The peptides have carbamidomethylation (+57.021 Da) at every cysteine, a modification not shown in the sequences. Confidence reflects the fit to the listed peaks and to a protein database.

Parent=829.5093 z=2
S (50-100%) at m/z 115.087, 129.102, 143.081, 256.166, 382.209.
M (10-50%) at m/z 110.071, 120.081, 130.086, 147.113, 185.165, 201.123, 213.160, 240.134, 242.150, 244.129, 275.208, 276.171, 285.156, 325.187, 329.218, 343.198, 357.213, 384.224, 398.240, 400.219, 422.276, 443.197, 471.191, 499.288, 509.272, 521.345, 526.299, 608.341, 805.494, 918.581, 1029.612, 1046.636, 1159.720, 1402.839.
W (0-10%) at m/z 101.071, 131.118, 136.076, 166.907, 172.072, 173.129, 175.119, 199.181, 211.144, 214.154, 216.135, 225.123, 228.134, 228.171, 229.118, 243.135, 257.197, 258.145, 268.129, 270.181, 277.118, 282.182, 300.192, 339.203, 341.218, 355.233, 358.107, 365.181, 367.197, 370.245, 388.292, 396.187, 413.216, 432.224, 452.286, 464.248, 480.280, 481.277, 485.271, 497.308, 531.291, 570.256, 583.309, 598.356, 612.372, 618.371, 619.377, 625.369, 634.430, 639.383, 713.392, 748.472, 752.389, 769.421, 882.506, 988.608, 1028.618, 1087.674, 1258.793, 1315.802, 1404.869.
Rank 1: [Carbamyl]-VISGVLQLGNIVFKK 0.99
Modified residues: carbamylation on the N-terminus; Theoretical neutral mass: 1656.9927 Da; Precursor mass error: +6.9 ppm; Backbone bonds with an ion: 14 of 14; Neutral mass: 1657.004 Da
Peaks accounted for: 147.113 y1 | 275.208 y2 | 422.276 y3 | 521.345 y4 | 634.430 y5 | 748.472 y6 | 805.494 y7 | 918.581 y8 | 1046.636 y9 | 1159.720 y10 | 1258.793 y11 | 1315.802 y12 | 1402.839 y13 | 143.081 b1 | 256.166 b2 | 343.198 b3 | 400.219 b4 | 499.288 b5 | 612.372 b6 | 129.102 y1-H2O | 130.086 y1-NH3 | 257.197 y2-H2O | 1029.612 y9-NH3 | 325.187 b3-H2O | 382.209 b4-H2O | 481.277 b5-H2O | 115.087 a1 | 228.171 a2 | 172.072 internal GN | 173.129 internal IS-CO | 185.165 internal VL-CO | 201.123 internal IS | 213.160 internal VL | 214.154 internal LQ-CO | 228.134 internal NI | 240.134 internal ISG-H2O | 242.150 internal LQ | 244.129 internal SGV | 258.145 internal ISG | 270.181 internal GVL | 276.171 internal FK | 285.156 internal LGN | 341.218 internal VLQ | 355.233 internal LQL | 357.213 internal ISGV | 384.224 internal GNIV | 398.240 internal GVLQ | 413.216 internal QLGN | 101.071 imm. Q | 120.081 imm. F

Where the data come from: The sample was prepared from Homo sapiens. The sample: clinical group: histologically normal; time: fetal; material: ovary; extract: basic reversed-phase peptide fractionation; method: basic reversed-phase fractionation, LTQ Orbitrap Velos; fraction: 07. Proteins were subjected to digestion with trypsin. Peptides were fragmented with HCD.